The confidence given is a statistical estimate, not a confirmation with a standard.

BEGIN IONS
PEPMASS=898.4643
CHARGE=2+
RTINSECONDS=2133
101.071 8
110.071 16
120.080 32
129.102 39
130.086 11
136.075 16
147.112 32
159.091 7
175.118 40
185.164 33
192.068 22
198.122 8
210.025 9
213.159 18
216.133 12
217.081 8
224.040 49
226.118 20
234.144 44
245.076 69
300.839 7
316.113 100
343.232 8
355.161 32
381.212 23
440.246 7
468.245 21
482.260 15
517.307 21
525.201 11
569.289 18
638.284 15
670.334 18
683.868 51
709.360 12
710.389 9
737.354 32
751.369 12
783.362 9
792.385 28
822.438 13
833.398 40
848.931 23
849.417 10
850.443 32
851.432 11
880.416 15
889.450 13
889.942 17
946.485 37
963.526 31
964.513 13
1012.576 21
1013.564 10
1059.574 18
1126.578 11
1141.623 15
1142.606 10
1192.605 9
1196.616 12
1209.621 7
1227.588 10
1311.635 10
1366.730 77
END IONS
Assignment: VLGNTDHIIYTSTFSK
Assignment confidence: high
Molecular formula: C81H126N20O26
Theoretical neutral mass: 1794.9152 Da
Matched intensity: 49%
Backbone bonds with an ion: 13 of 15
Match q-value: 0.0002
Neutral mass: 1794.914 Da
Ion assignments:
y1+	147.11
y2+	234.14
y3+	381.21
y4+	482.26
y5+	569.29
y6+	670.33
y7+	833.40
y8+	946.49
y9+	1059.57
y10+	1196.62
y11+	1311.64
y14++	792.39
y15++	848.93
b2+	213.16
b7+	737.35
b8+	850.44
b9+	963.53
b10+	1126.58
y1-H2O+	129.10
y1-NH3+	130.09
y2-H2O+	216.13
b5-NH3+	468.25
b11-H2O+	1209.62
a2+	185.16
a7+	709.36
a8+	822.44
precursor-H2O++	889.45
precursor-NH3++	889.94
int(TD)	217.08
immonium H	110.07
immonium F	120.08
immonium Y	136.08

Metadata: Digest: trypsin. Which instrument? Q Exactive HF.